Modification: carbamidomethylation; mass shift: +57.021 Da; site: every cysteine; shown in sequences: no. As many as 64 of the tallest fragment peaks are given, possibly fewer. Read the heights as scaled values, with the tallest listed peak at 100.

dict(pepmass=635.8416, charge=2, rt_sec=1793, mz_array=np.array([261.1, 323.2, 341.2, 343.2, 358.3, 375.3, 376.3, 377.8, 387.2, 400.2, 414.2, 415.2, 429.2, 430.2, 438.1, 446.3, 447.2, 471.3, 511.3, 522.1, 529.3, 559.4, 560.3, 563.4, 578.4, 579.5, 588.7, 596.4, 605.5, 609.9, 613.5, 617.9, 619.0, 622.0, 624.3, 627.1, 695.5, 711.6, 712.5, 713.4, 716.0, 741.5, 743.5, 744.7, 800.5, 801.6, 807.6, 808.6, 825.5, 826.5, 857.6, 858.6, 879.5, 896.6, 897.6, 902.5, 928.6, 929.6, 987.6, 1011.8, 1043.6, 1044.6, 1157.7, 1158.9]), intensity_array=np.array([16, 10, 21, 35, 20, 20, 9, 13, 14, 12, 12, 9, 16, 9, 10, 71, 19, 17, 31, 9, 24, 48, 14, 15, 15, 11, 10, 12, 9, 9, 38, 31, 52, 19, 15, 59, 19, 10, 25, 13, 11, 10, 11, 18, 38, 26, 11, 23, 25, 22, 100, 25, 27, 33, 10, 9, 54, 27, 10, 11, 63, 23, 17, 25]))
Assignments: [(261.1, "y(2) +NK"), (375.3, "y(3) +N"), (446.3, "y(4) +A"), (559.4, "y(5) +L"), (743.5, "y(7) +IA"), (800.5, "y(8) +G"), (857.6, "y(9) +G"), (928.6, "y(10) +A"), (1043.6, "y(11) +D"), (1157.7, "y(12) +N"), (343.2, "b(3) +IND"), (414.2, "b(4) +A"), (471.3, "b(5) +G"), (712.5, "b(8) +GIA"), (825.5, "b(9) +L"), (896.6, "b(10) +A"), (511.3, "b(6)-NH3"), (624.3, "b(7)-NH3"), (695.5, "b(8)-NH3"), (807.6, "b(9)-H2O"), (808.6, "b(9)-NH3"), (879.5, "b(10)-NH3"), (429.2, "y(9)++ or y(4)-NH3"), (627.1, "p-H2O++"), (447.2, "y(4) isotope"), (560.3, "y(5) isotope"), (713.4, "b(8) isotope"), (858.6, "y(9) isotope"), (897.6, "b(10) isotope"), (929.6, "y(10) isotope"), (1044.6, "y(11) isotope")]
Leading candidate: INDAGGIALANNK (99%)
Modified residues: none; Monoisotopic mass: 1269.6677 Da; Intensity explained: 63%; Source protein: Leucine-binding protein domain-containing protein (ACA1_279470, L8H749); Residues: 398-410

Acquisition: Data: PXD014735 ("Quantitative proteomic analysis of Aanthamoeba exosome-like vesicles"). The analysed material came from Acanthamoeba castellanii. The study characterises extracellular vesicles released by the free-living amoeba Acanthamoeba castellanii and tests their effects on host cells. Vesicles purified from culture supernatant were profiled by label-free LC-MS/MS proteomics in a single run. The enzyme used for digestion was trypsin. Instrument used: LTQ Orbitrap. Fragmentation used: CID. Fragment m/z values are accurate only to about 0.5.